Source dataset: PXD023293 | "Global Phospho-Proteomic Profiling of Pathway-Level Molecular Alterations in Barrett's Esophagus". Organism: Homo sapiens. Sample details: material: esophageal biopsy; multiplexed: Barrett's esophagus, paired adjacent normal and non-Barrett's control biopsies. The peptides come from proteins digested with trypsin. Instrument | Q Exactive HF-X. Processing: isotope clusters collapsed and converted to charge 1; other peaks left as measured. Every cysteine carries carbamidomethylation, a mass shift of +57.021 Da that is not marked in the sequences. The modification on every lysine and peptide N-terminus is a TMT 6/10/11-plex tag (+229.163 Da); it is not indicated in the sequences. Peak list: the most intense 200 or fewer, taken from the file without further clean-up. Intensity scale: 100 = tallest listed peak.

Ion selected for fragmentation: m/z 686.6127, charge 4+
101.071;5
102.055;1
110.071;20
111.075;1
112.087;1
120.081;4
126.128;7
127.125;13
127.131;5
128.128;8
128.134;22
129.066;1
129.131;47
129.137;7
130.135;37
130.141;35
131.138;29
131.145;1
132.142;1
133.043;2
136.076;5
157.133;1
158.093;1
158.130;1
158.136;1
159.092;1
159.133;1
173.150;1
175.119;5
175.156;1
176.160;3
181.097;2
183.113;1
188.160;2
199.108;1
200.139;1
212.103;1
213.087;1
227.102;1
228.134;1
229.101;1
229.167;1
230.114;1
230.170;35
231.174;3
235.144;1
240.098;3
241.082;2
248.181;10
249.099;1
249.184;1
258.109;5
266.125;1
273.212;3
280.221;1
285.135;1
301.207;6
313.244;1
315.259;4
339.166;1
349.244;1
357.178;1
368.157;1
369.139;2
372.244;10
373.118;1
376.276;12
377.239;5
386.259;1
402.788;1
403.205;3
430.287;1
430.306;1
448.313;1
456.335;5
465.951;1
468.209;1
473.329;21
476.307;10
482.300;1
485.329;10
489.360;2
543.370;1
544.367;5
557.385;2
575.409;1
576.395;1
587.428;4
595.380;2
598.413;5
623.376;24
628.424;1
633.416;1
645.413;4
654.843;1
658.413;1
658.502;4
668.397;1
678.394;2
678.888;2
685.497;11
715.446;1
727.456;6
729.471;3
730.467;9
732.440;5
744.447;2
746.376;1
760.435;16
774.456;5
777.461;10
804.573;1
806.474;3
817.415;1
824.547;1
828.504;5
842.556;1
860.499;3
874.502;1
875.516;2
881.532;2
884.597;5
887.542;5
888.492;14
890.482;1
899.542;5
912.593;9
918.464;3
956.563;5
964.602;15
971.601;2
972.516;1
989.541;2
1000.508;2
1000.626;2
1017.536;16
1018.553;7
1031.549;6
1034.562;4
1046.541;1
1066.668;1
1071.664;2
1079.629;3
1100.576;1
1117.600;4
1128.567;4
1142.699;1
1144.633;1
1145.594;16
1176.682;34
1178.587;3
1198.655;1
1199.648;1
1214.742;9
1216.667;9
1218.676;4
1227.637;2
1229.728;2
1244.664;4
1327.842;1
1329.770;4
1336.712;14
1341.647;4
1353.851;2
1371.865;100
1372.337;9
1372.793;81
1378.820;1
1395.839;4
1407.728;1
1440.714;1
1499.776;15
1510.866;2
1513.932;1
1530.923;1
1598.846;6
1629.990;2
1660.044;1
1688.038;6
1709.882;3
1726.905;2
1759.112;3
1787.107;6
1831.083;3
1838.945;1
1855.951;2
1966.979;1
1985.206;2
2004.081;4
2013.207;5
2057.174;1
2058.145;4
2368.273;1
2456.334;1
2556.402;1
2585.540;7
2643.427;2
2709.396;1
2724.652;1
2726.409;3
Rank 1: FVFHQEQVYCPDCAKK, probability 0.99
Mods: only the fixed ones; Precursor mass error: -0.5 ppm; Matched intensity: 48%; Bond coverage: 14 of 15; Observed mass: 2742.422 Da; Stretches of unproven order: A14-K15
Matched peaks:
- imm. Q, 101.071
- imm. E, 102.055
- imm. H, 110.071
- imm. H 13C, 111.075
- imm. F, 120.081
- tag reporter, 126.128
- tag reporter, 127.125
- tag reporter, 127.131
- tag reporter, 128.128
- tag reporter, 128.134
- tag reporter, 129.131
- tag reporter, 129.137
- tag reporter, 130.135
- tag reporter, 130.141
- tag reporter, 131.138
- tag reporter, 131.145
- tag reporter 13C, 132.142
- imm. C(cam), 133.043
- imm. Y, 136.076
- tag ion, 230.170
- tag ion 13C, 231.174
- int EQV-H2O, 339.166
- a1, 349.244
- int EQV, 357.178
- int CPD, 373.118
- y1, 376.276
- b1, 377.239
- y3++, 402.788
- a2, 448.313
- b2, 476.307
- a3, 595.380
- b3, 623.376
- a4, 732.440
- b4, 760.435
- y3, 804.573
- a5, 860.499
- b5, 888.492
- y4, 964.602
- a6, 989.541
- b6-NH3, 1000.508
- b6, 1017.536
- y5, 1079.629
- a7, 1117.600
- b7-NH3, 1128.567
- b7, 1145.594
- y6, 1176.682
- a8, 1216.667
- b8-NH3, 1227.637
- b8, 1244.664
- y7, 1336.712
- b9, 1407.728
- y8, 1499.776
- y9, 1598.846
- y10-NH3, 1709.882
- y10, 1726.905
- y11, 1855.951
- y12-NH3, 1966.979